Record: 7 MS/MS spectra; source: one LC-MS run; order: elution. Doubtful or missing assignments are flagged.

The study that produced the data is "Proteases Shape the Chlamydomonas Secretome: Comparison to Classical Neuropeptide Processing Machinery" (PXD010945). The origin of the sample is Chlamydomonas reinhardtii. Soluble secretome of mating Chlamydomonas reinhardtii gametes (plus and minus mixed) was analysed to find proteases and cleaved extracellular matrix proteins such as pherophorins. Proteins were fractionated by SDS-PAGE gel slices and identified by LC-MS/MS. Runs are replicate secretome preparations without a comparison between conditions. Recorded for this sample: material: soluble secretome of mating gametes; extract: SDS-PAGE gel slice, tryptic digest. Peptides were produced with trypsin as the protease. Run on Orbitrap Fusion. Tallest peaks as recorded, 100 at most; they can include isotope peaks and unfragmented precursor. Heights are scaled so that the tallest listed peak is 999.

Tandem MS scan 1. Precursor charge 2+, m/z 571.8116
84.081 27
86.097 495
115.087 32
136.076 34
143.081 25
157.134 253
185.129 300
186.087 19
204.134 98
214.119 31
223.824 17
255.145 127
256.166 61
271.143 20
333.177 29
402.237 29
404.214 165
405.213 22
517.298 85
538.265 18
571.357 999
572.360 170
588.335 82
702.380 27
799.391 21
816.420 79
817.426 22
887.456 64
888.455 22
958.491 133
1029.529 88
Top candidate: IAAANNAIAEGK
Confidence: 0.99
Share of listed intensity explained: 61%
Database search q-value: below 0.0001
Assignments:
86.097 immonium L/I
185.129 b2
157.134 a2
404.214 y4
958.491 y10
204.134 y2
1029.529 y11
517.298 y5
588.335 y6
816.420 y8
887.456 y9
256.166 b3
115.087 int. AA-CO
214.119 int. AAA
333.177 y3
84.081 immonium K-NH3
702.380 y7
143.081 int. AA
817.426 y8 13C
888.455 y9 13C
799.391 y8-NH3
186.087 int. AN
538.265 b6-NH3

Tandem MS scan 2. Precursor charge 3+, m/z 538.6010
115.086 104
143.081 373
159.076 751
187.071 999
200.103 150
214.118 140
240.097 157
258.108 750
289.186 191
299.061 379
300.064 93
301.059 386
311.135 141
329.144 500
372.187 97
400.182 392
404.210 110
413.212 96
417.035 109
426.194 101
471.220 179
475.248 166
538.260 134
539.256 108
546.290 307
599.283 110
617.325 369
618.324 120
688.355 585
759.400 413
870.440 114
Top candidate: DAAAAAQQQAAAAADAAK
Confidence: 0.99
Share of listed intensity explained: 84%
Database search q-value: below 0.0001
Assignments:
187.071 b2
159.076 a2
258.108 b3
688.355 y8
329.144 b4
759.400 y9
400.182 b5
143.081 int. AA
617.325 y7
546.290 y6
289.186 y3
471.220 b6
475.248 y5
240.097 b3-H2O
200.103 int. AQ
311.135 b4-H2O
214.118 int. AAA
618.324 y7 13C
870.440 y10-NH3
404.210 y4
599.283 b7
115.086 int. AA-CO
372.187 a5

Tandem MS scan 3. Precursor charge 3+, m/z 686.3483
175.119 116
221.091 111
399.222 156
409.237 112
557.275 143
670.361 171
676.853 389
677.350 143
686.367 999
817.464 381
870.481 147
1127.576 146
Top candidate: YGLELEPQQESLLGTHSR
Confidence: 0.90
Share of listed intensity explained: 45%
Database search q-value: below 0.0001
Assignments:
676.853 y12++
670.361 y6
870.481 y8
1127.576 y10
677.350 y12++ 13C
557.275 y5
175.119 y1
221.091 b2

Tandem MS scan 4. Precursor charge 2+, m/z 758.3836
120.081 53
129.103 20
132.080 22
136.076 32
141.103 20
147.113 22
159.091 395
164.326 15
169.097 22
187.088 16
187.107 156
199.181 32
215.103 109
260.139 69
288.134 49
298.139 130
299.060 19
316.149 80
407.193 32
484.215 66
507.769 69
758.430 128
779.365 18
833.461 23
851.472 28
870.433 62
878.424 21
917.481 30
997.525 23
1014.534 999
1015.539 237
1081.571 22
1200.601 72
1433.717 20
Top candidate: DVTWPSGRPLPAGY
Confidence: 0.90
Share of listed intensity explained: 83%
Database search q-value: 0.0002
Assignments:
1014.534 y10
159.091 immonium W
1015.539 y10 13C
187.107 a2
298.139 b3-H2O
215.103 b2
316.149 b3
1200.601 y11
260.139 int. TW-CO
507.769 y10++
484.215 b4-H2O
288.134 int. TW
136.076 immonium Y
407.193 y4
917.481 y9
169.097 int. PA
141.103 int. PA-CO

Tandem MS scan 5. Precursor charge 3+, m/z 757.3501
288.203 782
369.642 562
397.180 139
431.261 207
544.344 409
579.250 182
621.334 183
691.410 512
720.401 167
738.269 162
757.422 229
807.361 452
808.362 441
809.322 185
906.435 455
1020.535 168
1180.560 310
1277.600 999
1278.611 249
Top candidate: SM(+15.99)AADVM(+15.99)AALPSDEEVFADLR
Confidence: 0.90
Share of listed intensity explained: 45%
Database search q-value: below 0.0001
Assignments:
1277.600 y11
288.203 y2
1180.560 y10
1278.611 y11 13C
809.322 b8
621.334 y5
720.401 y6
738.269 b7

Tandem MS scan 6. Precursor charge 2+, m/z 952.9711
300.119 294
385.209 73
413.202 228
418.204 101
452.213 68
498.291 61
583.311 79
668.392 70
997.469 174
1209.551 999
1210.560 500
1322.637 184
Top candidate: GLPSDLLPDVAFFDAGDR
Confidence: 0.60
Assignments:
1209.551 y11
1210.560 y11 13C
300.119 int. PSD
413.202 int. LPSD
1322.637 y12
997.469 y9
418.204 y4
583.311 b6
452.213 b5-H2O

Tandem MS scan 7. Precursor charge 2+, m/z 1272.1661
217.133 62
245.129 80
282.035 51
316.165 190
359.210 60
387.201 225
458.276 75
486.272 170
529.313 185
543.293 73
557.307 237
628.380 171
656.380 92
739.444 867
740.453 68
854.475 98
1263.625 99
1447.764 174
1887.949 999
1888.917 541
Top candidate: GLPFAAVPDDIIAFFDDPSLGIPR
Confidence: 0.90
Share of listed intensity explained: 84%
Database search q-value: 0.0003
Assignments:
1887.949 y17
739.444 y7
557.307 b6
387.201 int. PFAA
316.165 int. PFA
529.313 a6
1447.764 y13
628.380 a7
486.272 b5
1263.625 y11
854.475 y8
656.380 b7
245.129 int. PF
458.276 a5
740.453 y7 13C
217.133 int. PF-CO